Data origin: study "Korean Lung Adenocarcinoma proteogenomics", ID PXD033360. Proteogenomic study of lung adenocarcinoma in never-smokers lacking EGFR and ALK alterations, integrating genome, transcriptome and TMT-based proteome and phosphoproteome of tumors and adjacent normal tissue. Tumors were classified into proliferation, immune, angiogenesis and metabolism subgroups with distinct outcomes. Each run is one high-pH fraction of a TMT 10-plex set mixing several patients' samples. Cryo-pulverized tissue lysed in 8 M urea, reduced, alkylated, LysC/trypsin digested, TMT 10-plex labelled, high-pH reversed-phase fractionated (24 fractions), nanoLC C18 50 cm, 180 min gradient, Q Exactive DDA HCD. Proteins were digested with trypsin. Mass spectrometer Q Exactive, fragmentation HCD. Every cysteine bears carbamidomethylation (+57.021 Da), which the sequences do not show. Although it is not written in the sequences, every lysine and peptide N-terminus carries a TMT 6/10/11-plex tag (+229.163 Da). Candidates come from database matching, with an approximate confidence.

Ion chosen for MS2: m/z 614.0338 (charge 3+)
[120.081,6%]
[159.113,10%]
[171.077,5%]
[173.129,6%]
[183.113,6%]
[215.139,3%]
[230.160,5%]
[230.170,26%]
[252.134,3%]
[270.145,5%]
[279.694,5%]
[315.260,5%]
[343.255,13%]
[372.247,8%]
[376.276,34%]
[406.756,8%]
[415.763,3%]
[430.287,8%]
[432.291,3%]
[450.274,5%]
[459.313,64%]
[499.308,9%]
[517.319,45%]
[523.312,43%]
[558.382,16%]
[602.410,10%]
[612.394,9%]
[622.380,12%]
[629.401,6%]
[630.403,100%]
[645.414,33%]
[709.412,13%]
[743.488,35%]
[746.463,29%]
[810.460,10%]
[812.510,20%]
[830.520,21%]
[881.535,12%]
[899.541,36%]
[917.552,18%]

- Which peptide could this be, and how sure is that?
  ISSILSSLTSVM[Oxidation]K
Posterior probability: 0.99

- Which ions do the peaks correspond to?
  215.139 = internal LT | 230.170 = tag ion | 315.260 = a1 | 343.255 = b1 | 376.276 = y1 | 430.287 = b2 | 459.313 = y2-CH4SO | 499.308 = b3-H2O | 517.319 = b3 | 523.312 = y2 | 558.382 = y3-CH4SO | 602.410 = a4 | 612.394 = b4-H2O | 622.380 = y3 | 630.403 = b4 | 645.414 = y4-CH4SO | 709.412 = y4 | 743.488 = b5 | 746.463 = y5-CH4SO | 810.460 = y5 | 812.510 = b6-H2O | 830.520 = b6 | 899.541 = b7-H2O | 917.552 = b7

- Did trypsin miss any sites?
  No, none.

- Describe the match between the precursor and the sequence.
  The deviation from the calculated m/z of 614.0337 is +0.2 ppm.